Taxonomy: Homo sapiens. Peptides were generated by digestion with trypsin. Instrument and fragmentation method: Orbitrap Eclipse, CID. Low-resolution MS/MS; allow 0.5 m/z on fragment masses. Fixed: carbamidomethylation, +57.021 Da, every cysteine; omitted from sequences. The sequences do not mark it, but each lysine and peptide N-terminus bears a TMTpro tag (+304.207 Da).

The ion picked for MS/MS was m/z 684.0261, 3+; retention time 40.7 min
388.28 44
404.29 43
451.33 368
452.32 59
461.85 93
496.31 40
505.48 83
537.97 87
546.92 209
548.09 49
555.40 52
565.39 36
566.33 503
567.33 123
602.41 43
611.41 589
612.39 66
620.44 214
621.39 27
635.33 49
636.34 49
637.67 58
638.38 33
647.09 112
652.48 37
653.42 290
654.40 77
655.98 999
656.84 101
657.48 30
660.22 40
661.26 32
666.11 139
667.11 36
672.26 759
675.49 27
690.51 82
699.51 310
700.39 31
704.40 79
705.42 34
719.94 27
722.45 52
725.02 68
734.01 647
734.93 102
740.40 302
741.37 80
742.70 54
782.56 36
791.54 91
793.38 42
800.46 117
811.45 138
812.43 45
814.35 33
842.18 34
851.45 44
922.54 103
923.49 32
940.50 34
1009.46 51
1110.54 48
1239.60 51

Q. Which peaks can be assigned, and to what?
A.
- y1, 451.33
- y2, 566.33
- y3, 653.42
- y4, 740.40
- y5, 811.45
- y6, 940.50
- b1, 404.29
- b5, 851.45
- b6, 922.54
- b7, 1009.46
- b8, 1110.54
- b9, 1239.60
- b9++, 620.44
- b10++, 655.98
- b11++, 699.51
- b13++, 800.46
- y3-H2O, 635.33
- y4-H2O, 722.45
- b7-H2O++, 496.31
- b8-H2O++, 546.92
- b9-H2O++, 611.41
- b10-H2O++, 647.09
- b11-H2O++, 690.51
- b12-H2O++, 734.01
- b13-H2O++, 791.54
- b6++ or y6-H2O++, 461.85
- b7++ or b2, 505.48
- y1 isotope, 452.32
- y2 isotope, 567.33
- y3 isotope, 654.40
- y4 isotope, 741.37
- y5 isotope, 812.43

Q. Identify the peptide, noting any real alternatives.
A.
- VTMSQASTEASSDK, probability 0.99